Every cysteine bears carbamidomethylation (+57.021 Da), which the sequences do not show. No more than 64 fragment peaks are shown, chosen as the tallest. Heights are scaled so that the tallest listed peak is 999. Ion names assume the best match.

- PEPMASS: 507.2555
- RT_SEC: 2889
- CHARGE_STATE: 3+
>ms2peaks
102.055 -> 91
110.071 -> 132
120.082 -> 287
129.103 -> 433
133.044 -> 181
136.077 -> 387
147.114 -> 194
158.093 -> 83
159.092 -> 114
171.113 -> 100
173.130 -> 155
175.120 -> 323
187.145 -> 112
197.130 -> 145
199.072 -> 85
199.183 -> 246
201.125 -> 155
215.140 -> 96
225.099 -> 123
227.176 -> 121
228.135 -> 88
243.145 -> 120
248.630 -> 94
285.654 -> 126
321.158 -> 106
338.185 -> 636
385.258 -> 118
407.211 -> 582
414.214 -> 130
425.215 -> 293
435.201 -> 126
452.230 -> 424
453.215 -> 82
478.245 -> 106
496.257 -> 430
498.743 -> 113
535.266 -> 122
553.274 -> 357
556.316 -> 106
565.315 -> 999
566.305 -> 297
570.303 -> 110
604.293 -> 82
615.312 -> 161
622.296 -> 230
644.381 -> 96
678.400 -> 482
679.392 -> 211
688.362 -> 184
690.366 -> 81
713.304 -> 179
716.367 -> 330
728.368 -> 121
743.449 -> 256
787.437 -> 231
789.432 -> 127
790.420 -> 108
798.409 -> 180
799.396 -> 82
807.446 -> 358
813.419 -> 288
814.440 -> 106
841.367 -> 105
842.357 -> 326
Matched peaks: 565.32 y4 | 338.19 y2 | 407.21 b4-H2O | 678.40 y5 | 496.26 b5 | 452.23 y3 | 136.08 Y immonium | 807.45 y6 | 553.27 b6 | 842.36 b8 | 175.12 y1 | 425.22 b4 | 199.18 II-CO internal | 133.04 C(cam) immonium | 713.30 b7 | 173.13 SL-CO internal | 201.13 SL internal | 110.07 H immonium | 435.20 y3-NH3 | 225.10 b2 | 535.27 b6-H2O | 227.18 II internal | 790.42 y6-NH3 | 321.16 y2-NH3 | 478.25 b5-H2O | 248.63 b5^2 | 228.14 IN internal | 158.09 y1-NH3
Match: HSSLAGCQ(deam)IINYR
Reliability: good, 85%
Could also be: HSSLAGCQIINYR isolated at M+1 - speculative, 15%
A deamidated peptide is hard to tell from a heavier isotope of the unmodified one.
Mods: deamidation on Q8
Formula: C64H102N20O21S
Monoisotopic mass: 1518.7249 Da
Intensity explained: 57%
Cleavages seen: 10 of 12
Protein's organism: Homo sapiens
Order taken from the database: H1-S2, S3-L4

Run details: The sample comes from Homo sapiens. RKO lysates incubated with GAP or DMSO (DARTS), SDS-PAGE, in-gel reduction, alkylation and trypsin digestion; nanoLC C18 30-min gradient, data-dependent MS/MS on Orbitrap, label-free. Experimental condition: strain: RKO; material: cell lysate; health: colorectal cancer; treatment: glyceraldehyde 3-phosphate. Digestion of the proteins employed trypsin. Fragmentation was carried out by HCD, with Orbitrap Fusion Lumos as the instrument.